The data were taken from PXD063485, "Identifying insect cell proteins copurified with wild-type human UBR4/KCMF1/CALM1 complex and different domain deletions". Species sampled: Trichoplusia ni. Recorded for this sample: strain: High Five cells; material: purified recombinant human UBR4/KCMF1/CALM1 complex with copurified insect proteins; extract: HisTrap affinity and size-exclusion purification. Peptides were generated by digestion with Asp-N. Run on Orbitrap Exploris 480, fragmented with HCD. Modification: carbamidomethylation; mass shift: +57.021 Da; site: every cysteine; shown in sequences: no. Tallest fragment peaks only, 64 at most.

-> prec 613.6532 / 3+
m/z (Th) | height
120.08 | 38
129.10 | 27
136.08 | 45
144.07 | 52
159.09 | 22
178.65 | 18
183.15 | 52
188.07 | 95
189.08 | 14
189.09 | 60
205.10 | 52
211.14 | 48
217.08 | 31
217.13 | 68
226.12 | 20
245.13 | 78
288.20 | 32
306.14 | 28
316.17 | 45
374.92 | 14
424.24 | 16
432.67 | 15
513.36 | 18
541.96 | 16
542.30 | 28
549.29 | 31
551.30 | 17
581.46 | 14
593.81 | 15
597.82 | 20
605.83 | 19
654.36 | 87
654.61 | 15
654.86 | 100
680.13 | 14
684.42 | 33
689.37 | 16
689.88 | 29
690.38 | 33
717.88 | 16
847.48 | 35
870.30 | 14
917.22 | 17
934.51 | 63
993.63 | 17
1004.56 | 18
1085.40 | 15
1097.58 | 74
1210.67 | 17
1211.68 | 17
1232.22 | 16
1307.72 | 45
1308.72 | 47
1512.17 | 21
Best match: DTPFAPLYSYGNPKRI [almost certain, 99%]
Mods: none
Precursor mass error: +0.8 ppm
Bond coverage: 10 of 15
Protein's organism: Trichoplusia ni
Measured neutral mass: 1837.938 Da
Peak assignments: 120.08 imm. F, 136.08 imm. Y, 189.09 a2, 217.08 b2, 288.20 y2, 316.17 internal PFA, 424.24 y7++, 513.36 y4, 549.29 y9++, 605.83 y10++, 654.36 y11++, 654.86 y11++ iso1, 684.42 y6, 689.37 internal PFAPLY, 689.88 y12++, 690.38 y12++ iso1, 847.48 y7, 934.51 y8, 1097.58 y9, 1210.67 y10, 1307.72 y11, 1308.72 y11 iso1